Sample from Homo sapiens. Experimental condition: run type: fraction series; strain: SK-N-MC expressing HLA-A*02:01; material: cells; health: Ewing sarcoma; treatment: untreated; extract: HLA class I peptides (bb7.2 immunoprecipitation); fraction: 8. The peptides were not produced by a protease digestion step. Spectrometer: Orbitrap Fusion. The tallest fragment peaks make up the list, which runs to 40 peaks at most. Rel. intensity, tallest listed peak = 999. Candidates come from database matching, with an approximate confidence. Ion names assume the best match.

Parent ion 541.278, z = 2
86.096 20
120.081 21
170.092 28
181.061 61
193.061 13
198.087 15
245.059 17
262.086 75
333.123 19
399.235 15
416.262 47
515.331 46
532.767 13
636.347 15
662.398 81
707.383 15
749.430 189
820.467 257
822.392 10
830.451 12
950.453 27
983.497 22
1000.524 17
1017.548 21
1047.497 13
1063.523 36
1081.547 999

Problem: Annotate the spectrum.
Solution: 416.262 y3 | 515.331 y4 | 662.398 y5 | 749.430 y6 | 820.467 y7 | 262.086 b2 | 333.123 b3 | 822.392 b7 | 950.453 b8 | 399.235 y3-NH3 | 198.087 b2-CH4SO | 245.059 b2-NH3 | 532.767 p-NH3++ | 1081.547 p | 86.096 immonium L/I | 120.081 immonium F

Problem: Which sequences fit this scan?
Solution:
1. NM[+15.9949]ASFVRQL (confidence 0.99)

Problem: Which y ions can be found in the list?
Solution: y3, y4, y5, y6 and y7.

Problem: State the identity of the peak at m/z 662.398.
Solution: For m/z 662.398, the assignment is y5: the last 5 residues (FVRQL), charge 1+.

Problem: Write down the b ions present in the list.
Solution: b2, b3, b7 and b8.

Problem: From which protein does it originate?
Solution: Heat shock factor protein 1 (HSF1, Q00613), residues 65 to 73 (shared; other genes: 2).